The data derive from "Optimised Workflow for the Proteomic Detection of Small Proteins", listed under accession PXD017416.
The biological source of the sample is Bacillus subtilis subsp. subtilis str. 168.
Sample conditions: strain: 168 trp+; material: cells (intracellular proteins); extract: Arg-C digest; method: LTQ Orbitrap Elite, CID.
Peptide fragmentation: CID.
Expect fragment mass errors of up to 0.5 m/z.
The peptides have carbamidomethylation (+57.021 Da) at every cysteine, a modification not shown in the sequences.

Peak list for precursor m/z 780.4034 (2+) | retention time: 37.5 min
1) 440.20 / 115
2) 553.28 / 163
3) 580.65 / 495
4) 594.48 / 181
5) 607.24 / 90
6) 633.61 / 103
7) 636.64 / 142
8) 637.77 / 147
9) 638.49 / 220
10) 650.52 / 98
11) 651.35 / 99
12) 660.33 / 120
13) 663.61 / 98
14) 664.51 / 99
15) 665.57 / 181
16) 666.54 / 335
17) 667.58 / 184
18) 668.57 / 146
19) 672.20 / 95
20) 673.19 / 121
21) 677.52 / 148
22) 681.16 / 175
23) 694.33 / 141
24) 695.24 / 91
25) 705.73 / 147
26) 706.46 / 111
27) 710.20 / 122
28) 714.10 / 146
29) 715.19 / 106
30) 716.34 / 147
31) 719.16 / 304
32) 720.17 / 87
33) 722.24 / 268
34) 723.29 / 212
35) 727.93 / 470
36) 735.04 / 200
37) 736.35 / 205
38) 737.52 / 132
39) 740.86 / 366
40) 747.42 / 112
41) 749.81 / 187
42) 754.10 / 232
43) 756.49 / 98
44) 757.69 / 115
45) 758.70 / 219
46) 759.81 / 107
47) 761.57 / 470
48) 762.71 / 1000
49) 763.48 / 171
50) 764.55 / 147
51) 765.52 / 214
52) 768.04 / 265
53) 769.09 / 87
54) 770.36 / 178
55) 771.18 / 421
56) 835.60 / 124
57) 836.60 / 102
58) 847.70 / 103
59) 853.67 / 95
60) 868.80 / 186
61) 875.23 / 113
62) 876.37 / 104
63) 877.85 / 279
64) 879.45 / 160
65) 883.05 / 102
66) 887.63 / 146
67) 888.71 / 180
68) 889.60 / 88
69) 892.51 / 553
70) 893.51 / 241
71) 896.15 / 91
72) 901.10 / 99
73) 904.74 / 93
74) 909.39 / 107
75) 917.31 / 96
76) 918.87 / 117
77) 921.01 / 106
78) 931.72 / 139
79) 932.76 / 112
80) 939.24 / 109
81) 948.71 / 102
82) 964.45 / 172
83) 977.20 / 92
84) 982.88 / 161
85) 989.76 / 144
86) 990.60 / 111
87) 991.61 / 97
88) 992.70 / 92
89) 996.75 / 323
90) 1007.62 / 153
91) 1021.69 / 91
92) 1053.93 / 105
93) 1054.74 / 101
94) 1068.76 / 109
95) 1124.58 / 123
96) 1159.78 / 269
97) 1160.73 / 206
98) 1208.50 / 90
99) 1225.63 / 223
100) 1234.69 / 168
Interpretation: [+26.0157]-SLVNLQNNSQTKTS (85%)
Calculated monoisotopic mass: 1558.7951 Da
Precursor error: -1.8 ppm
Share of listed intensity explained: 20%
Backbone bonds with an ion: 9 of 13
Protein: Uncharacterized protein YdjO (ydjO, O34759)
Protein positions: 56-69
Taxon: Bacillus subtilis
Peak assignments: b_5 = 553.28; y_6 = 651.35; b_6-NH3 = 664.51; b_13(2+) = 727.93; y_7 = 765.52; p-H2O(2+) = 771.18; y_8 = 879.45; b_8-NH3 = 892.51; b_8-NH3+i = 893.51; b_9 = 996.75; y_9 = 1007.62; b_10 = 1124.58; b_11 = 1225.63; y_11 = 1234.69